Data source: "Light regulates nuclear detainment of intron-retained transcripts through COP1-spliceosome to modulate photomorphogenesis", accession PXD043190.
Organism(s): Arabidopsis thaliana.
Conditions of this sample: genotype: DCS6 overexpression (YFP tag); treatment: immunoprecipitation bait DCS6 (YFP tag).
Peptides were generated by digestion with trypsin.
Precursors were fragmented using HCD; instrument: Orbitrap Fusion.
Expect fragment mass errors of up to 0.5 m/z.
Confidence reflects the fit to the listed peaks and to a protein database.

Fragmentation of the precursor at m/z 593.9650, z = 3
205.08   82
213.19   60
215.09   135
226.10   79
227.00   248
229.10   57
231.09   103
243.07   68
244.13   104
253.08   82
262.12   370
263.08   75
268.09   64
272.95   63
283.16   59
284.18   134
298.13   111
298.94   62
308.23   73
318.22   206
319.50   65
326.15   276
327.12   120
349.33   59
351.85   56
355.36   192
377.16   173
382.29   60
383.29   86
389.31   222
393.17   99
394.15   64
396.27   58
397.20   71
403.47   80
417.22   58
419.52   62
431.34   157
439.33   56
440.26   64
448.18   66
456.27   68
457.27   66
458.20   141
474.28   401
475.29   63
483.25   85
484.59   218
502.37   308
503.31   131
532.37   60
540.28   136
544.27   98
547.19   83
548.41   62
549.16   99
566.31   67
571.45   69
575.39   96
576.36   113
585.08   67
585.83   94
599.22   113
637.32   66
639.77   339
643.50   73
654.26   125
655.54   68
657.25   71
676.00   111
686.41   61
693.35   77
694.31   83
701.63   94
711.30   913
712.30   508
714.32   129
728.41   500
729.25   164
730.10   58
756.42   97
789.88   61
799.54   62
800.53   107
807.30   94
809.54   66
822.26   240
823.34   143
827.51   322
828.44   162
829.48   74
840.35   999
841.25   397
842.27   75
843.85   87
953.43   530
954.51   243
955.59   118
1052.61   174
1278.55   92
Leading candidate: FGLLAPEVLEGNYDDK
P(correct): 99%
Matched intensity: 53%
Cleavages seen: 13 of 15
Observed mass: 1778.873 Da
Residues whose order the peaks leave open: F1-G2, D15-K16
Peak identities: 840.35 -> y7, 711.30 -> y6, 953.43 -> y8, 712.30 -> y6 isotope, 728.41 -> b7, 474.28 -> a5, 841.25 -> y7 isotope, 262.12 -> y2, 639.77 -> y11^2+, 827.51 -> b8, 502.37 -> b5, 954.51 -> y8 isotope, 318.22 -> b3, 1052.61 -> y9, 377.16 -> y3, 729.25 -> b7 isotope, 828.44 -> b8 isotope, 431.34 -> b4, 540.28 -> y4, 503.31 -> b5 isotope, 654.26 -> y5, 599.22 -> b6, 244.13 -> y2-H2O, 1278.55 -> y11, 694.31 -> y6-NH3, 205.08 -> b2, 637.32 -> y5-NH3